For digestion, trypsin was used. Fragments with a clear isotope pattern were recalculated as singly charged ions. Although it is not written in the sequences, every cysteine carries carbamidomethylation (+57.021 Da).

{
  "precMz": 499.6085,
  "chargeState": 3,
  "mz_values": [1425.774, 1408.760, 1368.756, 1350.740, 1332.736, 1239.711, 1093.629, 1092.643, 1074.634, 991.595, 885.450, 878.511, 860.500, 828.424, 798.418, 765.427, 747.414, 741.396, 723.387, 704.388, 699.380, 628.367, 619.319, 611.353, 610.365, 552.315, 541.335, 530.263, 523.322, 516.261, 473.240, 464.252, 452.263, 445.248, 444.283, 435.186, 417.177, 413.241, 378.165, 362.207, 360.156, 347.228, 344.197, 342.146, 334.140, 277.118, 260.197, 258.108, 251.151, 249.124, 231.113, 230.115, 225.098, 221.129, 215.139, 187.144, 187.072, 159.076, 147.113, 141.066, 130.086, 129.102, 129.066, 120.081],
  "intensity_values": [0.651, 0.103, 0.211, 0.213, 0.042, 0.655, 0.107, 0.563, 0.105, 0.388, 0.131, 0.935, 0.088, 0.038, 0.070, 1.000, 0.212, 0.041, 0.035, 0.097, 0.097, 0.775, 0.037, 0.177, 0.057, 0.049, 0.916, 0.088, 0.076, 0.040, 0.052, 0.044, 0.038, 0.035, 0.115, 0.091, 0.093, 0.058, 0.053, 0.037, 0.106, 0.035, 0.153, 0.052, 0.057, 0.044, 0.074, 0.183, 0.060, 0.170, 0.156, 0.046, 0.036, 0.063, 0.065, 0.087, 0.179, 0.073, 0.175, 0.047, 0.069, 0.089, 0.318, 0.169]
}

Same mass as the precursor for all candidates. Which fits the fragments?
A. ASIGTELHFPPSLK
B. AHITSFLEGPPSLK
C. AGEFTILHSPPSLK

C = AGEFTILHSPPSLK. Matching the b and y ions to the spectrum gives 9 for A, 7 for B and 15 for C.

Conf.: very strong
Fragment matches: 147.11 [y1 +K], 260.20 [y2 +L], 347.23 [y3 +S], 444.28 [y4 +P], 541.34 [y5 +P], 628.37 [y6 +S], 765.43 [y7 +H], 878.51 [y8 +L], 991.60 [y9 +I], 1092.64 [y10 +T], 1239.71 [y11 +F], 1368.76 [y12 +E], 1425.77 [y13 +G], 129.07 [b2 +AG], 258.11 [b3 +E], 129.10 [y1-H2O], 130.09 [y1-NH3], 523.32 [y5-H2O], 747.41 [y7-H2O], 860.50 [y8-H2O], 1074.63 [y10-H2O], 611.35 [y11-H2O^2], 1350.74 [y12-H2O], 1408.76 [y13-NH3], 704.39 [y13-H2O^2], 230.12 [a3], 159.08 [int. GE-CO], 187.07 [int. GE], 187.14 [int. TI-CO], 215.14 [int. TI], 221.13 [int. FT-CO], 225.10 [int. HS], 231.11 [int. FT-H2O], 249.12 [int. FT], 251.15 [int. LH], 277.12 [int. EF], 334.14 [int. GEF], 344.20 [int. FTI-H2O], 360.16 [int. EFT-H2O], 362.21 [int. FTI], 378.17 [int. EFT], 435.19 [int. GEFT], 120.08 [F immonium]